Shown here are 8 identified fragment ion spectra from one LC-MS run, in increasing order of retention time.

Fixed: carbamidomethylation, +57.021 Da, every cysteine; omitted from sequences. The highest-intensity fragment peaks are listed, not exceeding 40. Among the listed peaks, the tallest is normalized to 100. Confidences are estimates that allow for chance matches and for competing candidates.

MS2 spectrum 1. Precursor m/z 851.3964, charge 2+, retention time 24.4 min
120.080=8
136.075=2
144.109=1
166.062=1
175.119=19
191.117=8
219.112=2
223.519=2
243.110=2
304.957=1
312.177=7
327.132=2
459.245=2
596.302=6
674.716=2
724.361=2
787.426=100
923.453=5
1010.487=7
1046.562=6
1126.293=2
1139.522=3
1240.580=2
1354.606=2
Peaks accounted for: 175.119 = y1+; 312.177 = y2+; 459.245 = y3+; 596.302 = y4+; 724.361 = y5+; 923.453 = y7+; 1010.487 = y8+; 1139.522 = y9+; 1240.580 = y10+; 219.112 = b2+; 191.117 = a2+; 120.080 = immonium F
Top hit: AFQNTESAQQHFHR picked at isotope +1, probability 0.99

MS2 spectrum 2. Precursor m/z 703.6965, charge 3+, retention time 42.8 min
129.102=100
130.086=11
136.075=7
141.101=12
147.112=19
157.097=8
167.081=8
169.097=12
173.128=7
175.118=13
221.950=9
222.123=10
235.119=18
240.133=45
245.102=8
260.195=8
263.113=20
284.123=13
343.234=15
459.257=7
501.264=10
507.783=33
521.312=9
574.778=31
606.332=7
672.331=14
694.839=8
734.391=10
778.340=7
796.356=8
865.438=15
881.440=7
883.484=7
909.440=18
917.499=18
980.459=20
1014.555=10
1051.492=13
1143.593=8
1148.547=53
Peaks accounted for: 147.112 = y1+; 343.234 = y3+; 917.499 = y9+; 459.257 = y9++; 1014.555 = y10+; 507.783 = y10++; 796.356 = b8+; 909.440 = b9+; 129.102 = y1-H2O+; 130.086 = y1-NH3+; 240.133 = b3-NH3+; 778.340 = b8-H2O+; 881.440 = a9+; 136.075 = immonium Y
Top hit: KAGGHEESIPSPPGYSAVPVK picked at isotope +2, probability 0.90

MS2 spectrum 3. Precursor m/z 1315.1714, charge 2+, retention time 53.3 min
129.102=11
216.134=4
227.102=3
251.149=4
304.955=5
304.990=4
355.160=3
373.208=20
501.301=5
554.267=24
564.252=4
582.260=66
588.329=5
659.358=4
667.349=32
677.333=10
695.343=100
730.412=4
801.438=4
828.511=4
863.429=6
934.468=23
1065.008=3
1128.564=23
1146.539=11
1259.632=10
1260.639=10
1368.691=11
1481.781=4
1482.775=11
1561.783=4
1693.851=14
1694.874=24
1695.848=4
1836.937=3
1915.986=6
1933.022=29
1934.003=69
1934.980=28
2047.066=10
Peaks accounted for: 373.208 = y3+; 501.301 = y4+; 588.329 = y5+; 659.358 = y6+; 730.412 = y7+; 801.438 = y8+; 1368.691 = y14+; 1481.781 = y15+; 1693.851 = y17+; 1933.022 = y20+; 582.260 = b7+; 695.343 = b8+; 863.429 = b10+; 934.468 = b11+; 1146.539 = b13+; 1259.632 = b14+; 129.102 = y1-H2O+; 1915.986 = y20-NH3+; 564.252 = b7-H2O+; 677.333 = b8-H2O+; 554.267 = a7+; 667.349 = a8+; 216.134 = internal SK; 227.102 = internal PE; 251.149 = internal HL; 355.160 = internal PEQ; 1260.639 = b14+ 13C; 1482.775 = y15+ 13C
Top hit: ASSAGAHLPAAPDLPEQAAAAAASKPEK picked at isotope +2, probability 0.85 / ASSAGAHLPAAPDLPEQ(deam)AAAAAASKPEK picked at isotope +1, probability 0.05
The 1 Da shift has two readings: isotope or deamidation.

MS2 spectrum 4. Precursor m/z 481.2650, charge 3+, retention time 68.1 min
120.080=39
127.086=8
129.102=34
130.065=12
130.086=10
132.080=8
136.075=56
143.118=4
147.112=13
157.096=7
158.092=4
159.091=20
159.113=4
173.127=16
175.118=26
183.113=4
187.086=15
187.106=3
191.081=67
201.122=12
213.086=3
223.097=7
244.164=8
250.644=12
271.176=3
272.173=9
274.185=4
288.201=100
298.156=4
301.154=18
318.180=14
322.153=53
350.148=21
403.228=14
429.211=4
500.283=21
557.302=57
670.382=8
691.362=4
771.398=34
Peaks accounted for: 175.118 = y1+; 288.201 = y2+; 403.228 = y3+; 500.283 = y4+; 250.644 = y4++; 670.382 = y6+; 158.092 = b2++; 557.302 = b4+; 771.398 = b6+; 271.176 = y2-NH3+; 298.156 = b2-NH3+; 429.211 = internal WLE; 159.091 = immonium W
Top hit: KWLEVDIGPDIR picked at isotope +1, probability 0.99

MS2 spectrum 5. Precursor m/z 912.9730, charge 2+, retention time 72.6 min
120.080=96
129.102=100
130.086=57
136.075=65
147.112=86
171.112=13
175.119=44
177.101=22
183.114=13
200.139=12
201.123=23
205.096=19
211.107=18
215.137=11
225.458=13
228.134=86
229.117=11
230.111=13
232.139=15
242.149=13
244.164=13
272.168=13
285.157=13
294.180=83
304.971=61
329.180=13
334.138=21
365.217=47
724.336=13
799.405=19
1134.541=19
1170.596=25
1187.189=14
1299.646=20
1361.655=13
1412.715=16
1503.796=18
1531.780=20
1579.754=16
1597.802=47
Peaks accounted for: 147.112 = y1+; 294.180 = y2+; 365.217 = y3+; 1170.596 = y11+; 1299.646 = y12+; 1412.715 = y13+; 1597.802 = y16+; 799.405 = y16++; 228.134 = b2+; 285.157 = b3+; 1134.541 = b11+; 1361.655 = b14+; 1531.780 = b16+; 129.102 = y1-H2O+; 130.086 = y1-NH3+; 211.107 = b2-NH3+; 200.139 = a2+; 171.112 = internal VA; 242.149 = internal QL; 329.180 = internal SQL; 120.080 = immonium F
Top hit: VQGGALEESQLVAGVAFK plus a sodium ion in place of a proton (+21.982 Da), site not determined, probability 0.90

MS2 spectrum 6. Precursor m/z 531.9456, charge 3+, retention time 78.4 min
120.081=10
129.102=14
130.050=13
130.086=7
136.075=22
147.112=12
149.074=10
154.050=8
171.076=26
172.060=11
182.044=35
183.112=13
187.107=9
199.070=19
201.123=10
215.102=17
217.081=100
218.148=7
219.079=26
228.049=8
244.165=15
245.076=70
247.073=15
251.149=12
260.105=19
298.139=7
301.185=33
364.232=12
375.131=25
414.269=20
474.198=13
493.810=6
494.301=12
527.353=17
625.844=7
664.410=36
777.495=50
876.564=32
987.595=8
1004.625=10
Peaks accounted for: 147.112 = y1+; 244.165 = y2+; 301.185 = y3+; 414.269 = y4+; 527.353 = y5+; 664.410 = y6+; 777.495 = y7+; 876.564 = y8+; 1004.625 = y9+; 625.844 = y11++; 245.076 = b2+; 129.102 = y1-H2O+; 130.086 = y1-NH3+; 987.595 = y9-NH3+; 494.301 = y9-NH3++; 228.049 = b2-NH3+; 217.081 = a2+; 187.107 = internal VD-CO; 215.102 = internal VD; 219.079 = internal DM-CO; 247.073 = internal DM; 251.149 = internal LH; 260.105 = internal MQ; 364.232 = internal LHL; 375.131 = internal DMQ; 474.198 = internal VDMQ
Top hit: N(deam)EVDMQVLHLLGPK, probability 0.90

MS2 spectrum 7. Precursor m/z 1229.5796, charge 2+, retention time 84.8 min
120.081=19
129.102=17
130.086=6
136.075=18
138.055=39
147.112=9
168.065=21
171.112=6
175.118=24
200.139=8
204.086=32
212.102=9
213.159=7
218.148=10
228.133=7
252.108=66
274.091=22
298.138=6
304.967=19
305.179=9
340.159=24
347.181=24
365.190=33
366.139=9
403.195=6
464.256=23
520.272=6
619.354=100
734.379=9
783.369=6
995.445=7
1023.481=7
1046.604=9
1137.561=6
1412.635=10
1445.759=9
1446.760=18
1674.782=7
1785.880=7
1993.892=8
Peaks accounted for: 175.118 = y1+; 619.354 = y5+; 734.379 = y6+; 1412.635 = y11+; 1674.782 = y13+; 1993.892 = y16+; 252.108 = b2+; 365.190 = b3+; 464.256 = b4+; 783.369 = b7+; 347.181 = b3-H2O+; 200.139 = internal NI-CO; 213.159 = internal IV; 228.133 = internal NI; 120.081 = immonium F; 136.075 = immonium Y
Top hit: HNIVFGDYVWTEFDDPFLSR picked at isotope +1, probability 0.90

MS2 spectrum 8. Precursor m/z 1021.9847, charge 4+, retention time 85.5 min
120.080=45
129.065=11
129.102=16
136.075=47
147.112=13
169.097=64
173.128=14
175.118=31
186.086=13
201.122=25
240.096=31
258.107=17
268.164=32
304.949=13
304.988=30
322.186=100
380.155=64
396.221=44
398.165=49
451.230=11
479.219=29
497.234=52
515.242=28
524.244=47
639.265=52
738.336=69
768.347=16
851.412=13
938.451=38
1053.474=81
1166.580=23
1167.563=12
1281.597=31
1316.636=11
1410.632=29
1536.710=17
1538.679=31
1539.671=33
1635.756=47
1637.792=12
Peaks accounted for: 175.118 = y1+; 322.186 = y2+; 524.244 = y4+; 639.265 = y5+; 738.336 = y6+; 851.412 = y7+; 938.451 = y8+; 1053.474 = y9+; 1281.597 = y11+; 1410.632 = y12+; 1538.679 = y14+; 258.107 = b2+; 515.242 = b5+; 240.096 = b2-H2O+; 398.165 = b4-H2O+; 497.234 = b5-H2O+; 129.065 = internal GA; 169.097 = internal PA; 173.128 = internal TV-CO; 186.086 = internal QG; 201.122 = internal TV; 268.164 = internal VPA; 396.221 = internal PAVQ; 120.080 = immonium F; 136.075 = immonium Y; 1539.671 = y14+ 13C
Top hit: EQGTVPGFIGFGTSHSDLGYVPAVQGAEDIDSLVDSDFR picked at isotope +2, probability 0.90

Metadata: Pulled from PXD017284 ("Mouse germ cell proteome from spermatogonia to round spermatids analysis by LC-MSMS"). In terms of species, the sample is from Mus musculus. Proteomic profiling of mouse male germ cells isolated at nine sub-stages of spermatogenesis, from spermatogonia through meiosis to round spermatids. Each sample's peptides were split into five high-pH fractions and each fraction was analysed three times. Sample conditions: material: male germ cells; fraction: fraction 2. The digesting enzyme was trypsin. MS2 spectra: HCD, acquired on Q Exactive HF.